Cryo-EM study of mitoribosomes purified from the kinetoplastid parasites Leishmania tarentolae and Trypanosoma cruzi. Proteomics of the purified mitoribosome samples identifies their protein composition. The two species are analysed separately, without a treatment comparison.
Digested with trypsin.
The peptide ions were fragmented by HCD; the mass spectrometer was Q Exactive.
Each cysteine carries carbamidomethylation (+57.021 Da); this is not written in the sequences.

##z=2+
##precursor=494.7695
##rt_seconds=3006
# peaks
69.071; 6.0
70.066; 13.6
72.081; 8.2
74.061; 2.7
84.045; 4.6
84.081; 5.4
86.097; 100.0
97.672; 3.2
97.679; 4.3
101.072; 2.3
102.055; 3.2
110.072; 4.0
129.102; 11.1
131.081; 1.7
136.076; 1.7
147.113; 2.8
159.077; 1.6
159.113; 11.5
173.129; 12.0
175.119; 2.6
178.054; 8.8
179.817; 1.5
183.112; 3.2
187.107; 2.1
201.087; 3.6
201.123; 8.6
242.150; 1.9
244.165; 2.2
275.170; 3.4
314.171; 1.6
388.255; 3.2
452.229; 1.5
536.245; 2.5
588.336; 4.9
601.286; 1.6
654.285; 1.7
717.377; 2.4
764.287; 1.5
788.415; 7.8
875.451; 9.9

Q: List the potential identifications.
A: ISAEAELQK
Conf.: 99%

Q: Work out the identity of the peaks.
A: 147.113 (y(1)), 275.170 (y(2)), 388.255 (y(3)), 588.336 (y(5)), 717.377 (y(6)), 788.415 (y(7)), 875.451 (y(8)), 201.123 (b(2)), 601.286 (b(6)), 129.102 (y(1)-H2O), 183.112 (b(2)-H2O), 173.129 (a(2)), 244.165 (a(3)), 131.081 (internal SA-CO), 159.077 (internal SA), 201.087 (internal AE), 242.150 (internal LQ), 314.171 (internal AEL), 84.045 (imm. E-H2O), 84.081 (imm. K-NH3), 86.097 (imm. L/I), 101.072 (imm. Q), 102.055 (imm. E)

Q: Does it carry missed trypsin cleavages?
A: No missed cleavages.

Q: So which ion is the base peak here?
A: That peak, m/z 86.097, is imm. L/I: the immonium ion of leucine or isoleucine.

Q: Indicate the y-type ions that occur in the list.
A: y1, y2, y3, y5, y6, y7 and y8.